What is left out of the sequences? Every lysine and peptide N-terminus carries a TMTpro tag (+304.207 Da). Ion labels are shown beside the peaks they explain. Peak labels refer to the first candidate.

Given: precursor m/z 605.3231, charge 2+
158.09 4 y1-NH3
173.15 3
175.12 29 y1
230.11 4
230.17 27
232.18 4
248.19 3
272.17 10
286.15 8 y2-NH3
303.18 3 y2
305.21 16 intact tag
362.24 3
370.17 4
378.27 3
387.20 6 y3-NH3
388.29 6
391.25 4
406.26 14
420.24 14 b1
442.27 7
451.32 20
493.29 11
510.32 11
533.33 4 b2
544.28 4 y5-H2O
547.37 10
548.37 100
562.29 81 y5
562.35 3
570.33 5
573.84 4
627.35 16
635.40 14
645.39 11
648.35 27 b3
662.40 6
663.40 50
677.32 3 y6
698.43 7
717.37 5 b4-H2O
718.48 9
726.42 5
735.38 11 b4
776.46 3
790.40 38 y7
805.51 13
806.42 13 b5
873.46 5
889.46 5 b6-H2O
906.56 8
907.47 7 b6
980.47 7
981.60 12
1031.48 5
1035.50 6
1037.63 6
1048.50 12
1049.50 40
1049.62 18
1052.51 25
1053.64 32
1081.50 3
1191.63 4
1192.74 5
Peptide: DLDSATQR (prob. 0.99)
Formula: C43[13C]7H85N13[15N]2O19 | Calculated monoisotopic mass: 1208.6322 Da | Precursor mass error: -0.4 ppm | Explained intensity: 32% | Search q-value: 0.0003 | Neutral mass: 1208.632 Da

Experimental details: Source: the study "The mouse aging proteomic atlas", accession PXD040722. Sample: Mus musculus. Proteomic atlas of aging across eight mouse tissues (aorta, brain, heart, kidney, liver, lung, gastrocnemius muscle, abdominal skin) from male mice aged 6, 15, 24 and 30 months, with 4 biological replicates per age. Whole-tissue lysates and, for five tissues, a low-soluble protein-enriched fraction were analysed with TMT16plex labelling, so each multiplexed run combines all ages. Recorded for this sample: strain: C57BL/6J; genotype: wild type; mixed in run: ages 6, 15, 24 and 30 months. enzyme=trypsin. Spectra from Orbitrap Fusion Lumos.